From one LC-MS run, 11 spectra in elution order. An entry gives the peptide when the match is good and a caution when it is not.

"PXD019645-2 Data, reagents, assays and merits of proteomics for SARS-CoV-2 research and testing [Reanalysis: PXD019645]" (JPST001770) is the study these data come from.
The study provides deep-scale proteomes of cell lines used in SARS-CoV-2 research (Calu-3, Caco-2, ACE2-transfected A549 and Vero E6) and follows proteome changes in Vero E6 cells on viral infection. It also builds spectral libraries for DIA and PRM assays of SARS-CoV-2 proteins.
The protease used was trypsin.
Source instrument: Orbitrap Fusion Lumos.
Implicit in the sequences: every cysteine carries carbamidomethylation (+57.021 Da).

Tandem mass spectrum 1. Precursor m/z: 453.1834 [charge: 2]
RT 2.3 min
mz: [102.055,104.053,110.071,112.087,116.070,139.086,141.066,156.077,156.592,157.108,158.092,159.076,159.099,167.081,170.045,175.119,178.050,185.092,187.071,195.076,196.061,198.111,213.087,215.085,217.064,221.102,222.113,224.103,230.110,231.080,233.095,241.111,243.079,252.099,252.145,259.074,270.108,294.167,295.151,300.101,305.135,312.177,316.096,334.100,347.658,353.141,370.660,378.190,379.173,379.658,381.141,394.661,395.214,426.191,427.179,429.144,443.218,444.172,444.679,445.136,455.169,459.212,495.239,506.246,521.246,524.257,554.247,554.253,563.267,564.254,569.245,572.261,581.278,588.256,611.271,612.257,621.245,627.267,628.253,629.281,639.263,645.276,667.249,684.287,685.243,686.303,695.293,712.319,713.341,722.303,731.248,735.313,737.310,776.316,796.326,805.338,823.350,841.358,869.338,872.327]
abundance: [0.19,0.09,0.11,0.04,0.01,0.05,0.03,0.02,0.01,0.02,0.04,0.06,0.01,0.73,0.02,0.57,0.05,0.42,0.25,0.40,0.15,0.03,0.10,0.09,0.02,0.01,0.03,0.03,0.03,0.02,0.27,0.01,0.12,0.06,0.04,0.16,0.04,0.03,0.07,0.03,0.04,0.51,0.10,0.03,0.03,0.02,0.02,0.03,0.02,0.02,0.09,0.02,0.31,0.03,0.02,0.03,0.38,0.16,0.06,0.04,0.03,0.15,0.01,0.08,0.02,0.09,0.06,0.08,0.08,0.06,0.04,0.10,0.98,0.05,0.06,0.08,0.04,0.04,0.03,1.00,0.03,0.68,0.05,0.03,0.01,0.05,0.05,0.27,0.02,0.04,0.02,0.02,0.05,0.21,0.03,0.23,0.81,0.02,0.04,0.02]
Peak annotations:
175.12: y(1)+ +R
312.18: y(2)+ +H
443.22: y(3)+ +M
572.26: y(4)+ +E
629.28: y(5)+ +G
776.32: y(6)+ +M[+15.9949]
731.25: b(6)+
157.11: y(1)-H2O+
158.09: y(1)-NH3+
294.17: y(2)-H2O+
295.15: y(2)-NH3+
426.19: y(3)-NH3+
554.25: y(4)-H2O+
611.27: y(5)-H2O+
612.26: y(5)-NH3+
712.32: y(6)-CH4SO+
379.66: y(6)-H2O++
213.09: b(2)-CH4SO+
259.07: b(2)-H2O+
270.11: b(3)-CH4SO+
316.10: b(3)-H2O+
445.14: b(4)-H2O+
667.25: b(6)-CH4SO+
102.06: a(1)+
455.17: internal-GEMH
104.05: Imm-M
110.07: Imm-H
112.09: Imm-R-NH3
Call: EM[+15.9949]GEMHR, 98%
Explained intensity: 36% | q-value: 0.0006 | Precursor neutral mass: 904.352 Da | Order not shown by the fragments: none

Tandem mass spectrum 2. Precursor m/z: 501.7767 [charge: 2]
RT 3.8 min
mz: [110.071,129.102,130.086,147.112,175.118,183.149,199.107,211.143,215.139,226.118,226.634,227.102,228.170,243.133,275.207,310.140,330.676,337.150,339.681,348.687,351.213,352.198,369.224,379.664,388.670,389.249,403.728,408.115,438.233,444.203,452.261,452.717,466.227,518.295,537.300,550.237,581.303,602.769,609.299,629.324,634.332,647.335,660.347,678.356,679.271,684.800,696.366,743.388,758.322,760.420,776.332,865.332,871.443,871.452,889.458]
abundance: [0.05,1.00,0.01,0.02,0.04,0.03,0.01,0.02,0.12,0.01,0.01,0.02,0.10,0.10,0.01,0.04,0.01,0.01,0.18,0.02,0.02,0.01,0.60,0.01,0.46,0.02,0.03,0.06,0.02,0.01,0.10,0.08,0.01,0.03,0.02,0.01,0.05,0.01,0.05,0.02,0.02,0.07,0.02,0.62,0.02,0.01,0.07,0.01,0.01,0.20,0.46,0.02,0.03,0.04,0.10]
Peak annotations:
147.11: y(1)+ +K
275.21: y(2)+ +K
389.25: y(3)+ +N
518.30: y(4)+ +E
647.34: y(5)+ +E
760.42: y(6)+ +I
889.46: y(7)+ +E
243.13: b(2)+ +IE
129.10: y(1)-H2O+
130.09: y(1)-NH3+
629.32: y(5)-H2O+
743.39: y(6)-NH3+
871.45: y(7)-H2O+
215.14: a(2)+
Call: IEIEENKK, 90%
Explained intensity: 34% | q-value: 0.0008 | Precursor neutral mass: 1001.539 Da | Order not shown by the fragments: none

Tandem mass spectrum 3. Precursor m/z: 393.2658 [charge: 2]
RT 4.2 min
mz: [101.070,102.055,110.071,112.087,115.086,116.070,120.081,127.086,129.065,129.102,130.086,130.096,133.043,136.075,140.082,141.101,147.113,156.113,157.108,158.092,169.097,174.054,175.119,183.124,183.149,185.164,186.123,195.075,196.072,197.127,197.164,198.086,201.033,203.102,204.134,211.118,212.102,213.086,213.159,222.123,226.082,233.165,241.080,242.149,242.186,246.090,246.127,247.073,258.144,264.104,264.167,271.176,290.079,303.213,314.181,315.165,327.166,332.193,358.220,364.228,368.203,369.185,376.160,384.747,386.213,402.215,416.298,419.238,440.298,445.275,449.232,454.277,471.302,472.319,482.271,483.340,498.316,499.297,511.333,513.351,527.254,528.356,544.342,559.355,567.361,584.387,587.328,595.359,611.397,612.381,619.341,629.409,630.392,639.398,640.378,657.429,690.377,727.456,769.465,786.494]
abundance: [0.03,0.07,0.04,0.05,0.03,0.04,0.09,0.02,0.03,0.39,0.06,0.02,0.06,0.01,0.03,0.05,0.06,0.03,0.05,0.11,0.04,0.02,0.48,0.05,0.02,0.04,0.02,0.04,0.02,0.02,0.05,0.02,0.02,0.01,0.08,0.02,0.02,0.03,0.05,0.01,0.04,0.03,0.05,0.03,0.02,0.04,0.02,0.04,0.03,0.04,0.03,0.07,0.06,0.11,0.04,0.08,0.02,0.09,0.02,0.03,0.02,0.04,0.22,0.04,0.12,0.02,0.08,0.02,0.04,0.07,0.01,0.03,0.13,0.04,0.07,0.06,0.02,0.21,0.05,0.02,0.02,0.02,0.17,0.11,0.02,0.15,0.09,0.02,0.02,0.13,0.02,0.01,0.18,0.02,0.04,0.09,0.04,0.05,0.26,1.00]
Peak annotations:
147.11: y(1)+ +K
204.13: y(2)+ +G
332.19: y(3)+ +Q
445.28: y(4)+ +I
544.34: y(5)+ +V
657.43: y(6)+ +L
242.19: b(2)+ +KL
129.10: y(1)-H2O+
130.09: y(1)-NH3+
186.12: y(2)-H2O+
314.18: y(3)-H2O+
315.17: y(3)-NH3+
101.07: Imm-Q
Call: KLVIQGK, 45%; alternatively KLVLQGK, 45%
These differ only by I and L, which have the same mass.
Precursor neutral mass: 784.517 Da

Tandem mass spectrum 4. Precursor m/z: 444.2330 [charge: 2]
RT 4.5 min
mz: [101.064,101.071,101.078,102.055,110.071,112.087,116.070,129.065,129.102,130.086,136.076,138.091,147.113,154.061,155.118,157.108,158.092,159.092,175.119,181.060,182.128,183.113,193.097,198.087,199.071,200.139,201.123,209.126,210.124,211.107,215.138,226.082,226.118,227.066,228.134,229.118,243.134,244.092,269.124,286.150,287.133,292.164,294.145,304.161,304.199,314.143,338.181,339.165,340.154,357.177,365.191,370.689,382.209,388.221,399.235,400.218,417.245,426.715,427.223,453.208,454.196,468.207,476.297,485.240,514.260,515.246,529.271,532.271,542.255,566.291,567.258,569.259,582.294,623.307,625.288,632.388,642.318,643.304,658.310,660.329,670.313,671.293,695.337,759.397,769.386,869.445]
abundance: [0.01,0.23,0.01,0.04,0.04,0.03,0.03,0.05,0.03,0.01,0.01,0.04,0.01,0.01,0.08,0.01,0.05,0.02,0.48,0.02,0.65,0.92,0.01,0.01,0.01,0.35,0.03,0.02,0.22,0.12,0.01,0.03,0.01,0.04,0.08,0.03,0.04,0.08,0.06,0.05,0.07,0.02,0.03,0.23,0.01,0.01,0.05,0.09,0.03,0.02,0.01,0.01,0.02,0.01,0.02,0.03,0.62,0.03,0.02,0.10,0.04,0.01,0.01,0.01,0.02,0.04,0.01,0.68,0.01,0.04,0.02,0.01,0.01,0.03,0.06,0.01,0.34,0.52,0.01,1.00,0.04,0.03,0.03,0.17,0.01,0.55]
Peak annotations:
175.12: y(1)+ +R
304.16: y(2)+ +E
417.25: y(3)+ +L
532.27: y(4)+ +D
660.33: y(5)+ +Q
759.40: y(6)+ +V
228.13: b(2)+ +QV
157.11: y(1)-H2O+
158.09: y(1)-NH3+
286.15: y(2)-H2O+
287.13: y(2)-NH3+
399.24: y(3)-H2O+
400.22: y(3)-NH3+
514.26: y(4)-H2O+
515.25: y(4)-NH3+
642.32: y(5)-H2O+
643.30: y(5)-NH3+
210.12: b(2)-H2O+
211.11: b(2)-NH3+
338.18: b(3)-H2O+
339.17: b(3)-NH3+
453.21: b(4)-H2O+
454.20: b(4)-NH3+
566.29: b(5)-H2O+
695.34: b(6)-H2O+
101.07: a(1)+
200.14: a(2)+
201.12: internal-DL-CO
215.14: internal-LE-CO
229.12: internal-DL
243.13: internal-LE
244.09: internal-QD
357.18: internal-QDL
102.06: Imm-E
112.09: Imm-R-NH3
Call: QVQDLER, 85%; alternatively QVQDIER, 10%
These differ only by I and L, which have the same mass.
Explained intensity: 65% | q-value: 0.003 | Precursor neutral mass: 886.451 Da | Order not shown by the fragments: none

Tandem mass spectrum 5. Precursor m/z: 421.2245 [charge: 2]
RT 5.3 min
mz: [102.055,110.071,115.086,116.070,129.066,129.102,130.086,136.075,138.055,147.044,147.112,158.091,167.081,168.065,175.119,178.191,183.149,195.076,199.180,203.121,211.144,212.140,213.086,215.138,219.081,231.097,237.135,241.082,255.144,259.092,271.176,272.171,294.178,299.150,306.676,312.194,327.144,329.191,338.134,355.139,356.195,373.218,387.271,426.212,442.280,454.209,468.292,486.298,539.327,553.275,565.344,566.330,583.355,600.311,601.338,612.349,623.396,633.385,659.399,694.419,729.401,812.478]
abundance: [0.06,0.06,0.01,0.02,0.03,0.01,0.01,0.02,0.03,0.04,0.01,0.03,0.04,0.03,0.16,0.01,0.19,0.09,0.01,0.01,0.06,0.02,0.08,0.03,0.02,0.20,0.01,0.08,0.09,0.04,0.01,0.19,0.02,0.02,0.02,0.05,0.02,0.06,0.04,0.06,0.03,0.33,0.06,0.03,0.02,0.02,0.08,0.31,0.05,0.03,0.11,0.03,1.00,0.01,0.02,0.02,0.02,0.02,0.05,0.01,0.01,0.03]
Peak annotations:
175.12: y(1)+ +R
272.17: y(2)+ +P
373.22: y(3)+ +T
486.30: y(4)+ +L
583.36: y(5)+ +P
259.09: b(2)+ +EE
158.09: y(1)-NH3+
255.14: y(2)-NH3+
356.20: y(3)-NH3+
468.29: y(4)-H2O+
565.34: y(5)-H2O+
566.33: y(5)-NH3+
241.08: b(2)-H2O+
338.13: b(3)-H2O+
102.06: a(1)+
231.10: a(2)+
183.15: internal-PL-CO
211.14: internal-PL
215.14: internal-LT
312.19: internal-PLT
Call: EEPLTPR, 99%
Explained intensity: 72% | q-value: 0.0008 | Precursor neutral mass: 840.434 Da | Order not shown by the fragments: none

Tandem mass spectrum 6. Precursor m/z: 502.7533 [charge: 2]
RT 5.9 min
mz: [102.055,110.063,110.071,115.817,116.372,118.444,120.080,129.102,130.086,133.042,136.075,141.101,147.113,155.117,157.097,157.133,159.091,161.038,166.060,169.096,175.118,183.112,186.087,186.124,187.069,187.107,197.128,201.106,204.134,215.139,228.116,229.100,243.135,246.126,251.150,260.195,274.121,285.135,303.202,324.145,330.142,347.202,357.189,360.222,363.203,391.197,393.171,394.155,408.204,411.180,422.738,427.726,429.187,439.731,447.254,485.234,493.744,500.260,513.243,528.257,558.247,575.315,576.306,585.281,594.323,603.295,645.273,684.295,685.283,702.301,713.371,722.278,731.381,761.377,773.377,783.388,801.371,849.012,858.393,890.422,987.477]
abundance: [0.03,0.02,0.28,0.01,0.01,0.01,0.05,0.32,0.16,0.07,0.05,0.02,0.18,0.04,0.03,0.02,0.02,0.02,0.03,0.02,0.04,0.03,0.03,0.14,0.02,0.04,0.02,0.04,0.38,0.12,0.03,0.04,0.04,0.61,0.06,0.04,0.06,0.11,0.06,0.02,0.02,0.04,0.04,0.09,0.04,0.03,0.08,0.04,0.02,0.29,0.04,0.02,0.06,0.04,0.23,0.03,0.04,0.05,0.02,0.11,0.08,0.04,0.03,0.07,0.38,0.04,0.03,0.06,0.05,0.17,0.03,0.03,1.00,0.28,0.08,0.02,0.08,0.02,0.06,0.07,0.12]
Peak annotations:
147.11: y(1)+ +K
204.13: y(2)+ +G
303.20: y(3)+ +V
360.22: y(4)+ +G
447.25: y(5)+ +S
594.32: y(6)+ +F
731.38: y(7)+ +H
422.74: y(8)++ +L
274.12: b(2)+ +CL
411.18: b(3)+ +H
558.25: b(4)+ +F
645.27: b(5)+ +S
702.30: b(6)+ +G
801.37: b(7)+ +V
858.39: b(8)+ +G
129.10: y(1)-H2O+
130.09: y(1)-NH3+
186.12: y(2)-H2O+
187.11: y(2)-NH3+
576.31: y(6)-H2O+
713.37: y(7)-H2O+
357.19: y(7)-H2O++
393.17: b(3)-H2O+
684.30: b(6)-H2O+
133.04: a(1)+
246.13: a(2)+
773.38: a(7)+
493.74: prec-H2O++
157.10: internal-GV
251.15: internal-LH
285.14: internal-HF
391.20: internal-FSGV
429.19: internal-HFSG
110.07: Imm-H
120.08: Imm-F
Call: CLHFSGVGK, 99%
Explained intensity: 73% | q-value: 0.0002 | Precursor neutral mass: 1003.492 Da | Order not shown by the fragments: none

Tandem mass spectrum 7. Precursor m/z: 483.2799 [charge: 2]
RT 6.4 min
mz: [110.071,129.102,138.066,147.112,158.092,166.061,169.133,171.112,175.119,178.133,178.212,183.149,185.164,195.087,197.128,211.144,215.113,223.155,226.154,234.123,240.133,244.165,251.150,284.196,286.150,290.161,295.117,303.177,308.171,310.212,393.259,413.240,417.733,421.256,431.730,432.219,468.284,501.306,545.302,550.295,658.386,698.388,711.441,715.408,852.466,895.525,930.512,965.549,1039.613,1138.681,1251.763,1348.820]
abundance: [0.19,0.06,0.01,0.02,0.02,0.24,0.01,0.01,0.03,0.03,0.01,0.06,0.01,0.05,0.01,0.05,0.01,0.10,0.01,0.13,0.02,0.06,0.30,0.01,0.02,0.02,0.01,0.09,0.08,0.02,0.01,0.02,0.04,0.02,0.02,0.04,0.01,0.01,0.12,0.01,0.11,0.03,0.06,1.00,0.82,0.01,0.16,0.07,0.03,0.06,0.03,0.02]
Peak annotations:
175.12: y(1)+ +R
303.18: y(3)+ +AG
432.22: y(4)+ +E
545.30: y(5)+ +L
658.39: y(6)+ +L
715.41: y(7)+ +G
852.47: y(8)+ +H
251.15: b(2)+ +IH
308.17: b(3)+ +G
421.26: b(4)+ +L
158.09: y(1)-NH3+
215.11: y(2)-NH3+
286.15: y(3)-NH3+
698.39: y(7)-NH3+
417.73: y(8)-H2O++
290.16: b(3)-H2O+
223.16: a(2)+
393.26: a(4)+
965.55: prec+
171.11: internal-GL
195.09: internal-HG
284.20: internal-GLL
413.24: internal-GLLE
110.07: Imm-H
Call: IHGLLEAGR, 99%
Explained intensity: 73% | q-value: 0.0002 | Precursor neutral mass: 964.545 Da | Order not shown by the fragments: A7-G8

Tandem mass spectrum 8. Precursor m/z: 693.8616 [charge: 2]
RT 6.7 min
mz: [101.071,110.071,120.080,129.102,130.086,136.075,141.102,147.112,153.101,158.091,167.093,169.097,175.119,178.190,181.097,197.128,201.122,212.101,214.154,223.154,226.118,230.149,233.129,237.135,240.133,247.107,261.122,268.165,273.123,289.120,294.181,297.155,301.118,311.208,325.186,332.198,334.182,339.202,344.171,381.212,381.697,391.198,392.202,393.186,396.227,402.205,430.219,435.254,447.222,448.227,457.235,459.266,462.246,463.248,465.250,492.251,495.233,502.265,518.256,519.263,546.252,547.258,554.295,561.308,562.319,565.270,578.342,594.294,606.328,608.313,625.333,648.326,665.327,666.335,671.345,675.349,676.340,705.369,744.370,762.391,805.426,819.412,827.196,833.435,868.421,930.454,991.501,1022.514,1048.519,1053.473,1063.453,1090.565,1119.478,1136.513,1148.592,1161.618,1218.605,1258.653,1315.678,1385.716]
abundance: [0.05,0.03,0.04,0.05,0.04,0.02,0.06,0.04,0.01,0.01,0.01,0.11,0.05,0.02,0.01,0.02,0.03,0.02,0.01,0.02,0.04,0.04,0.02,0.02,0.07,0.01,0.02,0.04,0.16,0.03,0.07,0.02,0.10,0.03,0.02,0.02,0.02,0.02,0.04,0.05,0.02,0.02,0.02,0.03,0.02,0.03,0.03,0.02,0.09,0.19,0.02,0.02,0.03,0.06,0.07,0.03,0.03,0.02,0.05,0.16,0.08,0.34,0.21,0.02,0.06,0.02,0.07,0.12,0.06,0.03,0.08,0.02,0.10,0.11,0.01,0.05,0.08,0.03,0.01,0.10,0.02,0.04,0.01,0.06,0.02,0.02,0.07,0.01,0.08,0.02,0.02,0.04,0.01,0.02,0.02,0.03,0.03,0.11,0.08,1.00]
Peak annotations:
147.11: y(1)+ +K
705.37: y(5)+
762.39: y(6)+ +G
381.70: y(6)++
1090.57: y(9)+ +AKE
1315.68: y(11)+ +PQ
169.10: b(2)+ +AP
297.16: b(3)+ +Q
625.33: b(6)+ +AKE
129.10: y(1)-H2O+
130.09: y(1)-NH3+
665.33: b(7)-NH3+
141.10: a(2)+
101.07: Imm-Q
Call: APQAKEGLRCEK, 90%
Explained intensity: 14% | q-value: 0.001 | Precursor neutral mass: 1385.709 Da | Order not shown by the fragments: A4-E6, L8-E11

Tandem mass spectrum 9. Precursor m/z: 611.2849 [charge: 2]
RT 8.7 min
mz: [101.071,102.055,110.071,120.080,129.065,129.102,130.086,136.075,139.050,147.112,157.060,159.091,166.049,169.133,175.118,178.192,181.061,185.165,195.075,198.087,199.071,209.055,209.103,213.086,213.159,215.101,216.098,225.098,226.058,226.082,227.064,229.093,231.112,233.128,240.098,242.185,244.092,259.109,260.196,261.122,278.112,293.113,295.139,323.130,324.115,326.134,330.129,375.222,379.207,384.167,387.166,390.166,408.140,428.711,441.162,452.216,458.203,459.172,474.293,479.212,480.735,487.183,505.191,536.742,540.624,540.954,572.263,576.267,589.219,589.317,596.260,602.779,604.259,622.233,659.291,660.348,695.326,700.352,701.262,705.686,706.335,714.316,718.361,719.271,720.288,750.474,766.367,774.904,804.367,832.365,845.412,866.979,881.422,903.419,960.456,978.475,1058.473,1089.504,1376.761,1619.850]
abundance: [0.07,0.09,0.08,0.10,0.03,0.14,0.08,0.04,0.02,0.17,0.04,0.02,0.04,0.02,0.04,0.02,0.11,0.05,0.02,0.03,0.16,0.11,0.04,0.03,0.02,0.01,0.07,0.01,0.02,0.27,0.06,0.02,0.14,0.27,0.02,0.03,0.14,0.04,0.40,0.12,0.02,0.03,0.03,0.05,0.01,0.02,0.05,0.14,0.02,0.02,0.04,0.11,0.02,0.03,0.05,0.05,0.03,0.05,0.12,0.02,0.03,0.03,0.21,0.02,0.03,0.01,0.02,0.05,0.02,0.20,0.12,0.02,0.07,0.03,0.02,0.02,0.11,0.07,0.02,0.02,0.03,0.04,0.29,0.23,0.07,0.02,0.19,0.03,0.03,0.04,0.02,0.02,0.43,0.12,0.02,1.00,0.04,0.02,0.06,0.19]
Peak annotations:
147.11: y(1)+ +K
260.20: y(2)+ +L
375.22: y(3)+ +D
474.29: y(4)+ +V
589.32: y(5)+ +D
718.36: y(6)+ +E
881.42: y(7)+ +Y
978.48: y(8)+ +P
244.09: b(2)+ +EN
129.10: y(1)-H2O+
130.09: y(1)-NH3+
242.19: y(2)-H2O+
700.35: y(6)-H2O+
960.46: y(8)-H2O+
480.74: y(8)-H2O++
226.08: b(2)-H2O+
227.06: b(2)-NH3+
323.13: b(3)-H2O+
324.12: b(3)-NH3+
487.18: b(4)-NH3+
102.06: a(1)+
216.10: a(2)+
215.10: internal-DV
233.13: internal-PY-CO
261.12: internal-PY
293.11: internal-YE
330.13: internal-DVD
390.17: internal-PYE
408.14: internal-YED
459.17: internal-EDVD
505.19: internal-PYED
604.26: internal-PYEDV
136.08: Imm-Y
Call: ENPYEDVDLK, 99%
Explained intensity: 60% | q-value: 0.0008 | Precursor neutral mass: 1220.555 Da | Order not shown by the fragments: E1-N2

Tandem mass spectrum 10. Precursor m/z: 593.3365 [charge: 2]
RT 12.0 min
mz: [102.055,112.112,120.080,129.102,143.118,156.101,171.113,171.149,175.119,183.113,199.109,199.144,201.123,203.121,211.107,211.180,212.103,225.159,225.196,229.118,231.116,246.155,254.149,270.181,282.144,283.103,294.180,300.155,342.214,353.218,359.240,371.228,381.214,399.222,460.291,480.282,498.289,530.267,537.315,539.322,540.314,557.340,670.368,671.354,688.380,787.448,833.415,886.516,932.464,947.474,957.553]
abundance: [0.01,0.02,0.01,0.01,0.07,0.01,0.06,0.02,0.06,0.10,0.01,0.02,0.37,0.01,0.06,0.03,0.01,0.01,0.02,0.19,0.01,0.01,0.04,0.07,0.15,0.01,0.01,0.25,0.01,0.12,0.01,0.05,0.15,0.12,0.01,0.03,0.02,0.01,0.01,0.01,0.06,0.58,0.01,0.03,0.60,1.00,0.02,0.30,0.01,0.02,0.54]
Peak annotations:
175.12: y(1)+ +R
246.16: y(2)+ +A
359.24: y(3)+ +L
460.29: y(4)+ +T
557.34: y(5)+ +P
688.38: y(6)+ +M
787.45: y(7)+ +V
886.52: y(8)+ +V
957.55: y(9)+ +A
229.12: b(2)+ +EV
300.16: b(3)+ +A
399.22: b(4)+ +V
498.29: b(5)+ +V
342.21: y(3)-NH3+
540.31: y(5)-NH3+
670.37: y(6)-H2O+
671.35: y(6)-NH3+
211.11: b(2)-H2O+
282.14: b(3)-H2O+
381.21: b(4)-H2O+
480.28: b(5)-H2O+
102.06: a(1)+
201.12: a(2)+
371.23: a(4)+
143.12: internal-VA-CO
171.11: internal-VA
171.15: internal-VV-CO
199.11: internal-PT
199.14: internal-VV
203.12: internal-VM-CO
231.12: internal-VM
270.18: internal-VAV
Call: EVAVVMPTLAR, 99%
Explained intensity: 91% | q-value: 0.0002 | Precursor neutral mass: 1184.658 Da | Order not shown by the fragments: E1-V2

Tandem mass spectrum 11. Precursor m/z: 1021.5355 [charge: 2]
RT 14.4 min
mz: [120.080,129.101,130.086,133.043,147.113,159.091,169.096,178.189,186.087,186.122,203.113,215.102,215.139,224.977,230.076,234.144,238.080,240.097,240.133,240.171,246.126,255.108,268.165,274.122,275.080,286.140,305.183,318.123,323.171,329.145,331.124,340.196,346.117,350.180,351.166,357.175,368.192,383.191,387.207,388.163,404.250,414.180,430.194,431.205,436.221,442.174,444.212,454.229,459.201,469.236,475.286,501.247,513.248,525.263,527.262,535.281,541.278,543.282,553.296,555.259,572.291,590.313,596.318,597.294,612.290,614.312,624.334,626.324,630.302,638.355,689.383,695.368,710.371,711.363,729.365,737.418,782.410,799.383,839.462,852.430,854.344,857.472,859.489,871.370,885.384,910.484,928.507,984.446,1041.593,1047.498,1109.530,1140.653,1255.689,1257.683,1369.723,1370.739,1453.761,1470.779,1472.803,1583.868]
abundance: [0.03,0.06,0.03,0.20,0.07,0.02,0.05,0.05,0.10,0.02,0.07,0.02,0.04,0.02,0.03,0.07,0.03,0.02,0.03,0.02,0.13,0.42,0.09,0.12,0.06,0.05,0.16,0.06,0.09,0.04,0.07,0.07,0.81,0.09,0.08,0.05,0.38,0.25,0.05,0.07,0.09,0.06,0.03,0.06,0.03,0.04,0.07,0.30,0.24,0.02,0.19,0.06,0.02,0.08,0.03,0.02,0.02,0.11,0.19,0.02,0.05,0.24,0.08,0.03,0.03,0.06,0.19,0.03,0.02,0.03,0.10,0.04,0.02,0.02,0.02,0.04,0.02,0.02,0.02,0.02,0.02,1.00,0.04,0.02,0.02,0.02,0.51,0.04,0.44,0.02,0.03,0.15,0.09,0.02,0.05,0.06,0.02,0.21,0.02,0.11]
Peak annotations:
147.11: y(1)+ +K
234.14: y(2)+ +S
305.18: y(3)+ +A
404.25: y(4)+ +V
475.29: y(5)+ +A
590.31: y(6)+ +D
689.38: y(7)+ +V
857.47: y(9)+ +PA
928.51: y(10)+ +A
1041.59: y(11)+ +L
1140.65: y(12)+ +V
1255.69: y(13)+ +D
1369.72: y(14)+ +N
1470.78: y(15)+ +T
1583.87: y(16)+ +I
186.09: b(2)+ +AN
346.12: b(3)+ +C
459.20: b(4)+ +I
572.29: b(5)+ +I
129.10: y(1)-H2O+
130.09: y(1)-NH3+
839.46: y(9)-H2O+
1453.76: y(15)-NH3+
442.17: b(4)-NH3+
555.26: b(5)-NH3+
885.38: b(8)-NH3+
984.45: b(9)-NH3+
318.12: a(3)+
431.21: a(4)+
169.10: internal-AP
215.10: internal-DV
215.14: internal-IT
230.08: internal-ND
240.13: internal-APA
246.13: internal-CI-CO
268.17: internal-PAV
274.12: internal-CI
275.08: internal-NC
286.14: internal-AVD
329.15: internal-NDV
331.12: internal-TND
357.18: internal-AVDA
383.19: internal-PAVD
387.21: internal-CII
388.16: internal-NCI
430.19: internal-TNDV
444.21: internal-ITND
454.23: internal-PAVDA
501.25: internal-NCII
553.30: internal-PAVDAV
133.04: Imm-C(cam)
Call: ANCIITNDVLAPAVDAVASK, 99%
Explained intensity: 72% | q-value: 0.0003 | Precursor neutral mass: 2041.056 Da | Order not shown by the fragments: A1-N2, P12-A13